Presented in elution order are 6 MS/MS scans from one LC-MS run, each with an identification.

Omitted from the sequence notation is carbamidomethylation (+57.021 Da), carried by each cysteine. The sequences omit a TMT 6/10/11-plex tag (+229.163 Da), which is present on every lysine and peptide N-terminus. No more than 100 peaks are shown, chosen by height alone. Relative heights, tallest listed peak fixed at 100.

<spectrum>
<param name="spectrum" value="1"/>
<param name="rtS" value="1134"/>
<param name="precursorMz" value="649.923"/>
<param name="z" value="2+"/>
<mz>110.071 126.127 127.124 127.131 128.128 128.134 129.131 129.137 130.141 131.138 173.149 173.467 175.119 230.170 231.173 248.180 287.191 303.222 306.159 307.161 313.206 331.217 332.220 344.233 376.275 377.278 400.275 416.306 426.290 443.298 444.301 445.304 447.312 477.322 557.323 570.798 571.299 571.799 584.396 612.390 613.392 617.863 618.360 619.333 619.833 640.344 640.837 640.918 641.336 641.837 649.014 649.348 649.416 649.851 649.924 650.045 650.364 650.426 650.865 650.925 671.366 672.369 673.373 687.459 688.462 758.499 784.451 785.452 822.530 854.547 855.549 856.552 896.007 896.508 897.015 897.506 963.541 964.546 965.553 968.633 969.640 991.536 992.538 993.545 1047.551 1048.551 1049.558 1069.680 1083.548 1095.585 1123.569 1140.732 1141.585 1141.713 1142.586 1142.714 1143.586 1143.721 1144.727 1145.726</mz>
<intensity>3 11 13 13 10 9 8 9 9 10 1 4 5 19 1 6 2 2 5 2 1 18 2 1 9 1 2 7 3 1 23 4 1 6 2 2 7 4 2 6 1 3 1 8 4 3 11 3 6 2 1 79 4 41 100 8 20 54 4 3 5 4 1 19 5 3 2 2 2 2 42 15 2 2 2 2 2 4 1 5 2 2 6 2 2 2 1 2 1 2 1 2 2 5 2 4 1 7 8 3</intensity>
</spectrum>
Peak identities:
126.127  reporter ion
127.124  reporter ion
127.131  reporter ion
128.128  reporter ion
128.134  reporter ion
129.131  reporter ion
129.137  reporter ion
130.141  reporter ion
131.138  reporter ion
230.170  cleaved tag
231.173  cleaved tag 13C
303.222  a1
331.217  b1
332.220  b1 13C
344.233  y4(2+)
376.275  y1
377.278  y1 13C
416.306  a2
426.290  b2-H2O
444.301  b2
445.304  b2 13C
477.322  y2
584.396  a4
612.390  b4
613.392  b4 13C
640.918  prec-H2O(2+)
649.924  prec(2+)
650.426  prec(2+) 13C
650.925  prec(2+) 13C2
687.459  y4
688.462  y4 13C
758.499  y5
822.530  b6
855.549  y6
856.552  y6 13C
968.633  y7
969.640  y7 13C
Candidates: {"TIPAPITK": "99%"}

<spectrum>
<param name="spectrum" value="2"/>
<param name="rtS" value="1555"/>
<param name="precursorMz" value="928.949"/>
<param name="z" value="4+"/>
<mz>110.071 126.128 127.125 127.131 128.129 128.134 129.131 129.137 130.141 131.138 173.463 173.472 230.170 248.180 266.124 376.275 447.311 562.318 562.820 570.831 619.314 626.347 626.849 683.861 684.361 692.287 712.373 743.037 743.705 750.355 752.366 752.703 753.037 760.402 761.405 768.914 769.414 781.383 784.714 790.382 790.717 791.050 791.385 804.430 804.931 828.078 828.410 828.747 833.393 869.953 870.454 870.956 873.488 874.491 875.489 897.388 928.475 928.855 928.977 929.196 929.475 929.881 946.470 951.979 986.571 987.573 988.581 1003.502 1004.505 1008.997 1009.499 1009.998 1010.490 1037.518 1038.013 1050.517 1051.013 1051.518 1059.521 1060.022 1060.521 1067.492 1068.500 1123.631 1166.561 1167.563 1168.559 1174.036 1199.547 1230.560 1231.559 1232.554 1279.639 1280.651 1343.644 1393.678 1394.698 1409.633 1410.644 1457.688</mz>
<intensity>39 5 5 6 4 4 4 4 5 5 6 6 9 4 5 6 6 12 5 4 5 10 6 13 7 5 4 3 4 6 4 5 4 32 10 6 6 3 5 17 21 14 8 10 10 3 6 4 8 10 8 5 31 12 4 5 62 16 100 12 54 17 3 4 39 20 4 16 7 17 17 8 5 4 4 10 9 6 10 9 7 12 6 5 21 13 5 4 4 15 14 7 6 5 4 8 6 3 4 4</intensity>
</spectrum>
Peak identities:
110.071  H immonium
126.128  reporter ion
127.125  reporter ion
127.131  reporter ion
128.129  reporter ion
128.134  reporter ion
129.131  reporter ion
129.137  reporter ion
130.141  reporter ion
131.138  reporter ion
230.170  cleaved tag
266.124  internal HQ
562.318  b8(2+)
562.820  b8(2+) 13C
619.314  y5
626.347  b9(2+)
626.849  b9(2+) 13C
683.861  b10(2+)
684.361  b10(2+) 13C
712.373  b11(2+)
750.355  y6
752.366  b18(3+)
752.703  b18(3+) 13C
753.037  b18(3+) 13C2
760.402  b5
761.405  b5 13C
768.914  b12(2+)
769.414  b12(2+) 13C
790.382  b19(3+)
790.717  b19(3+) 13C
791.050  b19(3+) 13C2
791.385  b19(3+) 13C3
804.430  b13(2+)
804.931  b13(2+) 13C
828.078  b20(3+)
828.410  b20(3+) 13C
828.747  b20(3+) 13C2
833.393  y7-CH4SO
869.953  b14(2+)
870.454  b14(2+) 13C
870.956  b14(2+) 13C2
873.488  b6
874.491  b6 13C
875.489  b6 13C2
897.388  y7
946.470  y8-CH4SO
986.571  b7
987.573  b7 13C
988.581  b7 13C2
1003.502  y9-CH4SO
1004.505  y9-CH4SO 13C
1008.997  b16(2+)
1009.499  b16(2+) 13C
1009.998  b16(2+) 13C2
1050.517  b17-H2O(2+)
1051.013  b17-H2O(2+) 13C
1051.518  b17-H2O(2+) 13C2
1059.521  b17(2+)
1060.022  b17(2+) 13C
1060.521  b17(2+) 13C2
1067.492  y9
1068.500  y9 13C
1123.631  b8
1166.561  y10-CH4SO
1167.563  y10-CH4SO 13C
1168.559  y10-CH4SO 13C2
1230.560  y10
1231.559  y10 13C
1232.554  y10 13C2
1279.639  y11-CH4SO
1280.651  y11-CH4SO 13C
1343.644  y11
1393.678  y12-CH4SO
1457.688  y12
Candidates: {"TVNTDLIHQN[Deamidated]GLAMYDTHNIYGLM[Oxidation]MSQQTR selected as M+1": "90%"}

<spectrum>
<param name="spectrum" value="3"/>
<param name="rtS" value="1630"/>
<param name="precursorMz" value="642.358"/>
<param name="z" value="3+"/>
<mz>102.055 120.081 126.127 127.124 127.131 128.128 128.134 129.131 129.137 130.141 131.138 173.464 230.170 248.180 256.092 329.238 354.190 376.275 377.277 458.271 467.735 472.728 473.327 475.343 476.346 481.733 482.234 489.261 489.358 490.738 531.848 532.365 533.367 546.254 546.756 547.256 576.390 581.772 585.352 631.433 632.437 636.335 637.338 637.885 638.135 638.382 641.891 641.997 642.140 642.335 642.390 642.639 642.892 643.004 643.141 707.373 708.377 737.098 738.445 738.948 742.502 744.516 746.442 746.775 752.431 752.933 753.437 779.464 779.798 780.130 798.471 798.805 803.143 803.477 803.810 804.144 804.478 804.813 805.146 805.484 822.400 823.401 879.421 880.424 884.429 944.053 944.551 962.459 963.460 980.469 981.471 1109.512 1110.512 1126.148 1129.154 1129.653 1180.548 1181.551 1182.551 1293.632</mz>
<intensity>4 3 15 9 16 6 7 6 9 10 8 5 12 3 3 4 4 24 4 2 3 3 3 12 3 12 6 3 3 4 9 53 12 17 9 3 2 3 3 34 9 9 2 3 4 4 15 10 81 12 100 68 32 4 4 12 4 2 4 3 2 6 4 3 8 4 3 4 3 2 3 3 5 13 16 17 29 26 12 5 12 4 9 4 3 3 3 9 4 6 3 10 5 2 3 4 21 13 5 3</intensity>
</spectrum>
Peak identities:
102.055  E immonium
120.081  F immonium
126.127  reporter ion
127.124  reporter ion
127.131  reporter ion
128.128  reporter ion
128.134  reporter ion
129.131  reporter ion
129.137  reporter ion
130.141  reporter ion
131.138  reporter ion
230.170  cleaved tag
329.238  b1
376.275  y1
377.277  y1 13C
475.343  y2
476.346  y2 13C
532.365  y3
533.367  y3 13C
631.433  y4
632.437  y4 13C
636.335  b3
637.338  b3 13C
707.373  b4
708.377  b4 13C
744.516  y5
822.400  b5
823.401  b5 13C
879.421  b6
880.424  b6 13C
962.459  b7-H2O
963.460  b7-H2O 13C
980.469  b7
981.471  b7 13C
1109.512  b8
1110.512  b8 13C
1180.548  b9
1181.551  b9 13C
1182.551  b9 13C2
1293.632  b10
Candidates: {"VCFADGTEAIVGVK selected as M+1": "99%"}

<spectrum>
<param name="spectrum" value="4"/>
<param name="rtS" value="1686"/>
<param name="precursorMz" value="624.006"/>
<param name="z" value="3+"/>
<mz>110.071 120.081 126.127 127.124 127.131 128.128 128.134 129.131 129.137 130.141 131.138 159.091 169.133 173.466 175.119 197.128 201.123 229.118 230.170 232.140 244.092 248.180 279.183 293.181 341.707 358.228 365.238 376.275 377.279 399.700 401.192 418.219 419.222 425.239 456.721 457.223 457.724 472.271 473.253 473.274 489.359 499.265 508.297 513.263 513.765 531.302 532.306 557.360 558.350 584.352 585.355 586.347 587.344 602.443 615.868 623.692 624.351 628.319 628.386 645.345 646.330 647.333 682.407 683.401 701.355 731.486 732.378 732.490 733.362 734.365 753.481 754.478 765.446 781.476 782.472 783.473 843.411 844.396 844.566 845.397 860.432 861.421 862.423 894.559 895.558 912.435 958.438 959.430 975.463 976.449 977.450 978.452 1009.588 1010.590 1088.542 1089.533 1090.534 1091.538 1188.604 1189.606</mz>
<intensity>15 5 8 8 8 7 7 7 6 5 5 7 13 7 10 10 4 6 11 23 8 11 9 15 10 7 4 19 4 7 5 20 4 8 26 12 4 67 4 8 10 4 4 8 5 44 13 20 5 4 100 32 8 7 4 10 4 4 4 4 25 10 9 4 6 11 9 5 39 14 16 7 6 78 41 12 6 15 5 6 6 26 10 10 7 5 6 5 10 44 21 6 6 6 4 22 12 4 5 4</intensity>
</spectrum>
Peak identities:
126.127  reporter ion
127.124  reporter ion
127.131  reporter ion
128.128  reporter ion
128.134  reporter ion
129.131  reporter ion
129.137  reporter ion
130.141  reporter ion
131.138  reporter ion
159.091  W immonium
169.133  internal PV-CO
175.119  y1
197.128  internal PV
201.123  internal ID-CO
229.118  internal ID
230.170  cleaved tag
232.140  y2
244.092  internal DQ
358.228  b1
401.192  y3-NH3
418.219  y3
419.222  y3 13C
425.239  internal PVID
472.271  b2
473.274  b2 13C
531.302  y4
532.306  y4 13C
557.360  a3
585.355  b3
646.330  y5
647.333  y5 13C
682.407  b4
733.362  y6
734.365  y6 13C
753.481  a5
754.478  a5 13C
781.476  b5
782.472  b5 13C
783.473  b5 13C2
843.411  y7-H2O
844.396  y7-NH3
845.397  y7-NH3 13C
861.421  y7
862.423  y7 13C
894.559  b6
895.558  b6 13C
958.438  y8-H2O
976.449  y8
977.450  y8 13C
978.452  y8 13C2
1009.588  b7
1010.590  b7 13C
1089.533  y9
1090.534  y9 13C
1091.538  y9 13C2
1188.604  y10
1189.606  y10 13C
Candidates: {"QNLPVIDQSN[Deamidated]LWGR": "98%"}

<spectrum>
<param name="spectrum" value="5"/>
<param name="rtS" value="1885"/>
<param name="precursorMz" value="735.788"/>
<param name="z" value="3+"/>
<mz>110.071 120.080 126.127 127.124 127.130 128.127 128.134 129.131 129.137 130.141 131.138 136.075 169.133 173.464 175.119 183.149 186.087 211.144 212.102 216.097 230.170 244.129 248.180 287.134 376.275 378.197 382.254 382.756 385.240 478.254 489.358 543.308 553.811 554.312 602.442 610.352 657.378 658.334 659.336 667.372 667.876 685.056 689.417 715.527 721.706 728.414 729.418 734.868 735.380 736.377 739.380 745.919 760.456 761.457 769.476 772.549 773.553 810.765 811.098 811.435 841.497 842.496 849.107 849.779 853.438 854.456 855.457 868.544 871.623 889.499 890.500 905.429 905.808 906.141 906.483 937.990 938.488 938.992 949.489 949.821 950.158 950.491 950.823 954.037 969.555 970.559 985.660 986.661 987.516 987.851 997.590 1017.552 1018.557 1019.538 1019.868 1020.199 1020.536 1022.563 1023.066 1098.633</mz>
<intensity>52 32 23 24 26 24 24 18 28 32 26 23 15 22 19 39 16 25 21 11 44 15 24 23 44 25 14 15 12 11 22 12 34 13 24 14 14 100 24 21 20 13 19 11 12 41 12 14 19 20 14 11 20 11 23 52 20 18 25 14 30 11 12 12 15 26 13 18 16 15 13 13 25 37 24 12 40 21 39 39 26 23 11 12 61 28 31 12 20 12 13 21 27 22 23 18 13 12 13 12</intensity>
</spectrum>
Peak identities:
110.071  H immonium
126.127  reporter ion
127.124  reporter ion
127.130  reporter ion
128.127  reporter ion
128.134  reporter ion
129.131  reporter ion
129.137  reporter ion
130.141  reporter ion
131.138  reporter ion
230.170  cleaved tag
376.275  y1
489.358  y2
553.811  b8(2+)
554.312  b8(2+) 13C
602.442  y3
610.352  b9(2+)
657.378  b4
667.372  b10(2+)
667.876  b10(2+) 13C
715.527  y4
728.414  b5
729.418  b5 13C
772.549  y5
773.553  y5 13C
841.497  b6
842.496  b6 13C
871.623  y6
969.555  b7
970.559  b7 13C
985.660  y7
986.661  y7 13C
Candidates: {"LQDAAIQHLNVGILLK selected as M+1": "99%"}

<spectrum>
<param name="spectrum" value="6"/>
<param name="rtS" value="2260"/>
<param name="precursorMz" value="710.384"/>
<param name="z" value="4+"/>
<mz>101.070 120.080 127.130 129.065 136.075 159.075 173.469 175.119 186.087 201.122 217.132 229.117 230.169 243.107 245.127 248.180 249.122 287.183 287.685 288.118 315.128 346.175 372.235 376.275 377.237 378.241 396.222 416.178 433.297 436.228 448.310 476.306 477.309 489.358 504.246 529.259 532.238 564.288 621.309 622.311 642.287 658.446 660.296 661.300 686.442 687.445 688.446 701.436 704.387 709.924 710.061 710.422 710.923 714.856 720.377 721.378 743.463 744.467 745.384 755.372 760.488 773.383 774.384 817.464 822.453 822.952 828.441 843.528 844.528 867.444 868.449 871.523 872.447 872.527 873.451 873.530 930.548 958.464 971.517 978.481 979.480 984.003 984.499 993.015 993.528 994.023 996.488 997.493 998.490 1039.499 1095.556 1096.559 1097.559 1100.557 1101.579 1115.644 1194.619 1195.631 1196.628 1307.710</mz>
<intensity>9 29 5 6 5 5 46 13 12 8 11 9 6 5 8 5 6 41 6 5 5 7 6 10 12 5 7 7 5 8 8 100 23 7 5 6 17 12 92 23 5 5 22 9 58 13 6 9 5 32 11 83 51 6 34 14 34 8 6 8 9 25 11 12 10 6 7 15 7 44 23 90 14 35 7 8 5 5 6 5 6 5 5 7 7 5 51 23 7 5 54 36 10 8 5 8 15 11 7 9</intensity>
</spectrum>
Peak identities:
101.070  Q immonium
120.080  F immonium
127.130  reporter ion
159.075  internal TG
175.119  y1
186.087  internal GQ
201.122  internal VE-CO
217.132  internal PF-CO
229.117  internal VE
230.169  cleaved tag
243.107  internal QN
245.127  internal PF
249.122  internal FT
288.118  internal TGE
315.128  internal GEQ
346.175  internal PFT
377.237  b1
378.241  b1 13C
396.222  internal PLGQ
416.178  internal TGEQ
436.228  y3
448.310  a2
476.306  b2
477.309  b2 13C
532.238  internal PFTGE
564.288  y4
621.309  y5
622.311  y5 13C
658.446  a4
660.296  internal PFTGEQ
661.300  internal PFTGEQ 13C
686.442  b4
687.445  b4 13C
688.446  b4 13C2
720.377  y6
721.378  y6 13C
743.463  b5
744.467  b5 13C
843.528  a6
844.528  a6 13C
867.444  y7
868.449  y7 13C
871.523  b6
872.527  b6 13C
873.530  b6 13C2
978.481  y8-H2O
979.480  y8-H2O 13C
984.003  y17(2+)
984.499  y17(2+) 13C
996.488  y8
997.493  y8 13C
998.490  y8 13C2
1095.556  y9
1096.559  y9 13C
1097.559  y9 13C2
1115.644  b8
1194.619  y10
1195.631  y10 13C
1196.628  y10 13C2
1307.710  y11
Candidates: {"FVPLGQPFTGEQLVVEFVGQNFR selected as M+1": "99%"}

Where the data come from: The sample was prepared from Thermochaetoides thermophila. Proteins were digested with trypsin. Fragmentation was carried out by HCD, with Q Exactive Plus as the instrument.